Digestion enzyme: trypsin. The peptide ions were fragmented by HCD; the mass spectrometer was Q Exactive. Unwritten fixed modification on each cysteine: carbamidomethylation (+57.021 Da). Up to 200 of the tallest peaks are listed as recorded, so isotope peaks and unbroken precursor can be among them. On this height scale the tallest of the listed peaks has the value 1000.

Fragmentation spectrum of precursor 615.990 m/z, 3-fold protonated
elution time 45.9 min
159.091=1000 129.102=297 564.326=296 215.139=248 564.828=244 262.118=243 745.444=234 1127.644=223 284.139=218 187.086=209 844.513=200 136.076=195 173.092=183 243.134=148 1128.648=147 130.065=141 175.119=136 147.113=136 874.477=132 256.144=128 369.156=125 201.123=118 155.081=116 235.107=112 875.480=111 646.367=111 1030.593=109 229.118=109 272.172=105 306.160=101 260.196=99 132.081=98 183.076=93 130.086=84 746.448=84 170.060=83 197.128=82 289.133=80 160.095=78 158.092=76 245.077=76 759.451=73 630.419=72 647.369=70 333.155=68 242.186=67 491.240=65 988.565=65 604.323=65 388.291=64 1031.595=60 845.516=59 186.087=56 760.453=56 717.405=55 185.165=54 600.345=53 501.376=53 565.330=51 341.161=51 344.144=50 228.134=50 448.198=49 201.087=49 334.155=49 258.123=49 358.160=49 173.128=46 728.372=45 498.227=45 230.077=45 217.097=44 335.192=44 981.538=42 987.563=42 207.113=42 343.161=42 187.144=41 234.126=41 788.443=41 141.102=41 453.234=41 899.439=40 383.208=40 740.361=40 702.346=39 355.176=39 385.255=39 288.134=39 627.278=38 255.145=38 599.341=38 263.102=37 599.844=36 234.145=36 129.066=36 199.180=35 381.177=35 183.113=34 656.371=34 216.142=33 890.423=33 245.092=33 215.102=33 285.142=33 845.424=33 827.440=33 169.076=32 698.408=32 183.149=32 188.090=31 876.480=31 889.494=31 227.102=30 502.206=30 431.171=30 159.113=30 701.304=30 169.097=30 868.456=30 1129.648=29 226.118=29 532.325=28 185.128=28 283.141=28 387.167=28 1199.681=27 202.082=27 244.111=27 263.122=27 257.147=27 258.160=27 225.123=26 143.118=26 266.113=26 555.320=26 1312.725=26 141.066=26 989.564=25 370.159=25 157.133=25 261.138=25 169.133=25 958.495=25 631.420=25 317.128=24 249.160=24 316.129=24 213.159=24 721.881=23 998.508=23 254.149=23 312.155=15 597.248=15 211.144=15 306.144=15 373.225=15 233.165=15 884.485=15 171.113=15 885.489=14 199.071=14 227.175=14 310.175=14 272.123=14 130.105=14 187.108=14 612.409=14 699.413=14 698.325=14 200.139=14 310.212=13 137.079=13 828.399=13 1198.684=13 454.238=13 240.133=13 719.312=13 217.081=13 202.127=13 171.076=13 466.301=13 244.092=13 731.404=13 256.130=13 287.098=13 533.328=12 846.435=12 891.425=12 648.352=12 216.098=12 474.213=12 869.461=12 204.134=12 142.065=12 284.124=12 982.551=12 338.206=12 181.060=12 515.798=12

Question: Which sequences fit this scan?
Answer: EAWFNAPWVDELKLK
Estimated confidence: 99%
Other candidates: none

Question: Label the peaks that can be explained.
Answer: 159.091: imm(W), 129.102: y1-H2O, 564.326: y9 2+, 564.828: y9 2+ isotope, 745.444: y6, 1127.644: y9, 844.513: y7, 173.092: a2, 1128.648: y9 isotope, 147.113: y1, 369.156: b3-H2O, 1030.593: y8, 260.196: y2, 183.076: b2-H2O, 130.086: y1-NH3, 746.448: y6 isotope, 160.095: imm(W) isotope, 630.419: y5, 333.155: internal FNA, 242.186: y2-H2O, 388.291: y3, 1031.595: y8 isotope, 845.516: y7 isotope, 501.376: y4, 565.330: y9 2+ 2nd isotope, 344.144: internal VDE, 448.198: internal WFN, 201.087: b2, 358.160: internal DEL, 383.208: internal PWV, 740.361: internal PWVDEL, 355.176: internal APW, 627.278: internal PWVDE, 701.304: b6-H2O, 1129.648: y9 2nd isotope, 283.141: internal NAP, 387.167: b3, 555.320: y9-H2O 2+, 1312.725: y11, 370.159: b3-H2O isotope, 631.420: y5 isotope, 721.881: y12-NH3 2+, 373.225: y6 2+, 130.105: y1-H2O isotope, 612.409: y5-H2O, 1198.684: y10, 719.312: b6, 648.352: y11-NH3 2+, 515.798: y8 2+

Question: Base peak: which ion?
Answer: Peak at m/z 159.091, assigned imm(W): the immonium ion of tryptophan.

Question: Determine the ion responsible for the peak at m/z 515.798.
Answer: m/z 515.798 is y8 2+: the last 8 residues (WVDELKLK), charge 2+.